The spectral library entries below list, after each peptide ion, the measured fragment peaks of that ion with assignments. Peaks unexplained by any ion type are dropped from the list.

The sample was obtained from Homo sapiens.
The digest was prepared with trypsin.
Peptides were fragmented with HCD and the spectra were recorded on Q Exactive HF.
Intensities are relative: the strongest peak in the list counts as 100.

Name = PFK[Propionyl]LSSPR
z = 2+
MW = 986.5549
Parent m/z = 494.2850
(70.066 100)[Imm-P] (86.097 37)[Imm-L/I] (120.081 12)[Imm-F] (175.120 14)[y1] (201.125 11)[internal LS] (217.133 40)[a2]
(245.130 12)[b2] (255.145 8)[y2-NH3] (359.205 14)[y3] (429.251 28)[b3] (445.759 10)[y7²⁺] (446.239 28)[y4]
(559.321 60)[y5] (743.443 63)[y6] (890.517 28)[y7]
ID confidence: 90%